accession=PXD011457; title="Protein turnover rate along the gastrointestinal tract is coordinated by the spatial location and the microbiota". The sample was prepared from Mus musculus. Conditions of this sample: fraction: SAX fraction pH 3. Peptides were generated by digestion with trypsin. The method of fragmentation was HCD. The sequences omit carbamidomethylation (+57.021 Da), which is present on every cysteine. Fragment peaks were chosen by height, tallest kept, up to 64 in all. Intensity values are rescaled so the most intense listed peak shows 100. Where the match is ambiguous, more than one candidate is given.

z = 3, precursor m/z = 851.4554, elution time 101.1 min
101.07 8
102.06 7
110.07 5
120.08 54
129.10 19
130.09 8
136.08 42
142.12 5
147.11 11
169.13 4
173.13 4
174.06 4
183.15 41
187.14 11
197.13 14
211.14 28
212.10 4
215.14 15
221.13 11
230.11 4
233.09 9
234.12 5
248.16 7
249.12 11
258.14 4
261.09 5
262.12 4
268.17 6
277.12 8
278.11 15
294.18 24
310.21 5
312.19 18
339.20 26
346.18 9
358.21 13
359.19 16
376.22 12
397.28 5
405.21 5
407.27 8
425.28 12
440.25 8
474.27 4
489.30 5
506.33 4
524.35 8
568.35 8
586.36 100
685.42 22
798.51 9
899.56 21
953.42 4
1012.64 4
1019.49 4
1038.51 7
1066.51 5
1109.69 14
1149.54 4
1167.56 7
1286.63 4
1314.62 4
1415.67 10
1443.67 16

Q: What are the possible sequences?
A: {"YNFNNRGSLTFEPLTLVPIQTK": "secure, 99%"}

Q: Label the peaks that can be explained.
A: y5 586.36, F immonium 120.08, Y immonium 136.08, internal-PL-CO 183.15, internal-PL 211.14, internal-PIQ 339.20, internal-PLT-H2O 294.18, y6 685.42, y8 899.56, y1-H2O 129.10, internal-PLT 312.19, y3-NH3 359.19, b12 1443.67, internal-LT 215.14, b2 278.11, y10 1109.69, internal-VP 197.13, y3-H2O 358.21, internal-PLTL 425.28, y3 376.22, internal-LT-CO 187.14, internal-TF 249.12, internal-TF-CO 221.13, y1 147.11, a12 1415.67, y7 798.51, internal-FE 277.12, y5-H2O 568.35, internal-PLTLV 524.35, internal-PIQT 440.25, Q immonium 101.07, y1-NH3 130.09, b10 1167.56, y2 248.16, E immonium 102.06, a9 1038.51, b9 1066.51, internal-LVP 310.21, internal-NF-CO 234.12, y4 489.30, b2-NH3 261.09, b8 953.42, a11 1286.63, internal-GSL 258.14, y9 1012.64, internal-QT-H2O 212.10, internal-NF 262.12, b10-H2O 1149.54, b11 1314.62, internal-VP-CO 169.13, internal-QT 230.11

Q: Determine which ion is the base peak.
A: The ion y5 accounts for m/z 586.36: the last 5 residues (PIQTK), charge 1+.

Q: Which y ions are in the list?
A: y1, y2, y3, y4, y5, y6, y7, y8, y9 and y10.